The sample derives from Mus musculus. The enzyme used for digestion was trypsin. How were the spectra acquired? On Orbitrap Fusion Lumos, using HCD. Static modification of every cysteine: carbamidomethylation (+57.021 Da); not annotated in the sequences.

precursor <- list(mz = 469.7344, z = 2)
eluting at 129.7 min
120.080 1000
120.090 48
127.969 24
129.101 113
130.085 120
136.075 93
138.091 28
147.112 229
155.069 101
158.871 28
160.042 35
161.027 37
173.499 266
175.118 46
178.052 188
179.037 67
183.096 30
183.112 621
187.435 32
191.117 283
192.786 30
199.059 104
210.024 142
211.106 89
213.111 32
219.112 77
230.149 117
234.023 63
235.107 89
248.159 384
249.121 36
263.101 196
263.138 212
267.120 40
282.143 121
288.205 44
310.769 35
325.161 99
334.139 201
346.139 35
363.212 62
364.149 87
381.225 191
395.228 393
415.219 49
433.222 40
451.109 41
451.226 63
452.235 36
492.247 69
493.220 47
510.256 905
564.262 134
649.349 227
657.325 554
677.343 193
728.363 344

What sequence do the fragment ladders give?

Charge 2+ and m/z 469.7344 put the neutral mass of the precursor at 937.454 Da.

y-ion ladder, read starting at the C-terminus, from H2O plus a proton (19.018):
y1 147.112: +128.094 = K
y2 248.159: +101.047 = T
y3 395.228: +147.069 = F
y4 510.256: +115.028 = D
y5 657.325: +147.069 = F
y6 728.363: +71.038 = A
Beyond the last y ion, up to the whole peptide (MH+): 210.10 = an open gap

Series: b; read from: N-terminus; start: a proton (1.007):
b? 211.106: +210.099 = an open gap
b? 282.143: +71.037 = A

These singly charged ions give only part of the sequence: [210.099]AFDFTK.

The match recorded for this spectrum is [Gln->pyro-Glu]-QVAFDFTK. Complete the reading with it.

- [Gln->pyro-Glu]-QV: calculated 210.100, observed 210.099
Whole peptide: calculated 937.455 Da, measured 937.454.

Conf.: 99%
Peak labels: 147.112 (y1); 248.159 (y2); 395.228 (y3); 510.256 (y4); 657.325 (y5); 728.363 (y6); 211.106 (b2); 282.143 (b3); 129.101 (y1-H2O); 130.085 (y1-NH3); 230.149 (y2-H2O); 492.247 (y4-H2O); 493.220 (y4-NH3); 183.112 (a2); 191.117 (int(AF-CO)); 219.112 (int(AF)); 235.107 (int(FD-CO)); 249.121 (int(FT)); 263.101 (int(FD)); 334.139 (int(AFD)); 346.139 (int(DFT-H2O)); 364.149 (int(DFT)); 120.080 (immonium F)